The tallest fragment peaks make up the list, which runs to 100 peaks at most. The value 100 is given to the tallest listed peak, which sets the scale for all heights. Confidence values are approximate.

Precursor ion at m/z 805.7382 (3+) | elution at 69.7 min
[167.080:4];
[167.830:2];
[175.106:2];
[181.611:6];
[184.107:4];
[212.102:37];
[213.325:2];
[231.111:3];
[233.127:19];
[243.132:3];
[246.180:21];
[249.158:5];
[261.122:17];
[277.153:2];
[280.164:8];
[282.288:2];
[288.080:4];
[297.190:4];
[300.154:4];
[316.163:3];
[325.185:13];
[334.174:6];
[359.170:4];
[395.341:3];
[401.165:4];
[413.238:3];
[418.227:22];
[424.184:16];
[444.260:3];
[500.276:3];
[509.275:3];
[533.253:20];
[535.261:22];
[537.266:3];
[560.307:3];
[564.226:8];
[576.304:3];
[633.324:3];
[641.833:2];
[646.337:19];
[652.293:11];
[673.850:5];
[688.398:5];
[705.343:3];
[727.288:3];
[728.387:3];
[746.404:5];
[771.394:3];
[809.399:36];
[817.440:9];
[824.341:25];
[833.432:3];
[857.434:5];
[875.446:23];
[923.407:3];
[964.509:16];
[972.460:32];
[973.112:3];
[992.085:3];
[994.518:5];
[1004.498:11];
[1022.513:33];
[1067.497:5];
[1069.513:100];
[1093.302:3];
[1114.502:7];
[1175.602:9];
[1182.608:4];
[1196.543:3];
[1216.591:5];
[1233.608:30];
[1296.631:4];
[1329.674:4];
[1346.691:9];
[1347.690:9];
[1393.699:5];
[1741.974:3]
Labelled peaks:
m/z 246.180: y2+ +VK
m/z 418.227: y4+ +GD
m/z 533.253: y5+ +D
m/z 646.337: y6+ +I
m/z 809.399: y7+ +Y
m/z 972.460: y8+ +Y
m/z 1069.513: y9+ +P
m/z 535.261: y9++
m/z 1182.608: y10+ +L
m/z 1296.631: y11+ +N
m/z 1393.699: y12+ +P
m/z 334.174: b2+ +K(cm)F
m/z 576.304: b4+ +EL
m/z 633.324: b5+ +G
m/z 746.404: b6+ +L
m/z 875.446: b7+ +E
m/z 1022.513: b8+ +F
m/z 1233.608: b10+ +PN
m/z 1346.691: b11+ +L
m/z 673.850: b11++
m/z 316.163: b2-H2O+
m/z 728.387: b6-H2O+
m/z 857.434: b7-H2O+
m/z 1004.498: b8-H2O+
m/z 1216.591: b10-NH3+
m/z 1329.674: b11-NH3+
m/z 994.518: a8+
m/z 184.107: int PN-CO
m/z 212.102: int PN
m/z 233.127: int PY-CO
m/z 243.132: int EL
m/z 249.158: int YI-CO
m/z 261.122: int PY
m/z 277.153: int YI
m/z 288.080: int DGD
m/z 300.154: int ELG
m/z 325.185: int PNL
m/z 359.170: int FPN
m/z 401.165: int IDGD
m/z 413.238: int ELGL
m/z 424.184: int PYY
m/z 537.266: int LPYY
m/z 652.293: int PYYID
m/z 1347.690: b11+ isotope
Sequence: K(cm)FELGLEFPNLPYYIDGDVK
Assignment confidence: 0.75
Alternatives: n/a
Neutral mass: 2414.193 Da

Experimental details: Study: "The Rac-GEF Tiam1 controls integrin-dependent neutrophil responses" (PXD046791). The sample was sourced from Mus musculus. Sample details: material: neutrophils; treatment: fMLP; bait GST-Rac1-G15A; extract: GST-Rac1-G15A pull-down, high-pH reversed-phase fractions. Digested with trypsin. Spectra from Orbitrap Fusion Lumos, fragmentation method HCD.